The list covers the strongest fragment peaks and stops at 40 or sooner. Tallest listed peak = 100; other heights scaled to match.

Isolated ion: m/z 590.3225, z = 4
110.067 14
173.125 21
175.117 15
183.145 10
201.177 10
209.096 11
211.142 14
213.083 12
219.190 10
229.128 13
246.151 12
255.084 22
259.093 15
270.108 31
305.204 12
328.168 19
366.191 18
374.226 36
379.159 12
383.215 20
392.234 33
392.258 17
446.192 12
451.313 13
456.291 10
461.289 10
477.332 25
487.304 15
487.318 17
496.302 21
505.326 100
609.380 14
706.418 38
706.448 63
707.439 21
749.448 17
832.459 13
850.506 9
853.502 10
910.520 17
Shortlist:
1) [+304.2054]-SLPFTVTEGPDGFPLIHAR | 99%
Chemical formula: C102[13C]7H168N27[15N]O30 | Calculated mass: 2357.2686 Da | Precursor mass error: -3.3 ppm | Intensity explained: 53% | Bond coverage: 11 of 18 | From protein: Uncharacterized protein (Ahy_A07g037359, A0A445CIH8) | Residues whose order the peaks leave open: S1-L2, P3-F4, V6-D11
Annotation:
ion	m/z
y1	175.12
internal LP	211.14
y2-NH3	229.13
y2	246.15
internal GPD	270.11
y3-NH3	366.19
y3	383.22
internal PLIH	461.29
a2	477.33
b2-H2O	487.32
y4	496.30
b2	505.33
y5	609.38
y6	706.45
b4	749.45
b5	850.51
y7	853.50
y8	910.52

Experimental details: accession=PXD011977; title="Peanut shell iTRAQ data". The specimen is from Arachis hypogaea. Sample conditions: run type: fraction series; material: shell; extract: high-pH reversed-phase peptide fraction; itraq channels: mixed treatment conditions. The enzyme used for digestion was trypsin. MS/MS acquired on TripleTOF 5600.